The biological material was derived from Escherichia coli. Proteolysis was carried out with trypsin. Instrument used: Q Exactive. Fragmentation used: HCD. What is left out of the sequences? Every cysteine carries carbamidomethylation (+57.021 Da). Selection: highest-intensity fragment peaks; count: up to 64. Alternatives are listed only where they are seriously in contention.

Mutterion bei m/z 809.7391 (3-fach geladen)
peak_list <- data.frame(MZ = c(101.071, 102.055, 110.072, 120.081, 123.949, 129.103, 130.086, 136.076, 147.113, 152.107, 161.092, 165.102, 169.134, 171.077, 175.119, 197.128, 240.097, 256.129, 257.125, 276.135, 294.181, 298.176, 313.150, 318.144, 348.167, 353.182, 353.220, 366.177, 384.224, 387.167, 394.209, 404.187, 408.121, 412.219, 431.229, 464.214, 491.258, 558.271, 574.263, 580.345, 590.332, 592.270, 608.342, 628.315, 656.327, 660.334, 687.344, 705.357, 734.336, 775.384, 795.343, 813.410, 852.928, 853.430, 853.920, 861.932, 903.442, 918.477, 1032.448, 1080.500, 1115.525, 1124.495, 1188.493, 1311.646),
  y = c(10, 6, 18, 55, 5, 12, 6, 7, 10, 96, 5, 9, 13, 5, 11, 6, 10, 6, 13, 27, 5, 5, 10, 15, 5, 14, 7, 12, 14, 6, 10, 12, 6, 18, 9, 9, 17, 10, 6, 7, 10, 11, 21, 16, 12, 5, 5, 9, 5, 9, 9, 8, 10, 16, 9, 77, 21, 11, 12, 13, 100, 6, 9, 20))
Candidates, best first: {"STFQQLPGTGVK[Crotonyl]PDQFHSQTR": 0.99}
PTMs: crotonylation on K12
Elemental formula: C107H163N31O34
Theoretical neutral mass: 2426.1979 Da
Precursor mass error: -1.0 ppm
Bond coverage: 11 of 20
Source protein: 2-oxoglutarate dehydrogenase E1 component (sucA, P0AFG5)
Taxon: Escherichia coli
Measured neutral mass: 2426.195 Da
Ion assignments: y1 +R 175.119 | y4 +SQT 491.258 | y5 +H 628.315 | y6 +F 775.384 | y7 +Q 903.442 | y9 +PD 1115.525 | y9++ 558.271 | y10 +K[Crotonyl] 1311.646 | y10++ 656.327 | y14++ 813.410 | y15++ +P 861.932 | y16++ +L 918.477 | b4 464.214 | b5 +Q 592.270 | b6 +L 705.357 | y15-H2O++ 852.928 | b2-H2O 171.077 | b3-H2O 318.144 | b5-H2O 574.263 | b6-H2O 687.344 | a2 161.092 | int(PGT) 256.129 | int(QQ) 257.125 | int(FQ) 276.135 | int(K[Crotonyl]P) 294.181 | int(PGTG) 313.150 | int(GVK[Crotonyl]) 353.220 | int(PGTGV) 412.219 | int(PGTGVK[Crotonyl]) 608.342 | Imm-Q 101.071 | Imm-H 110.072 | Imm-F 120.081 | y15-H2O++ M+1 853.430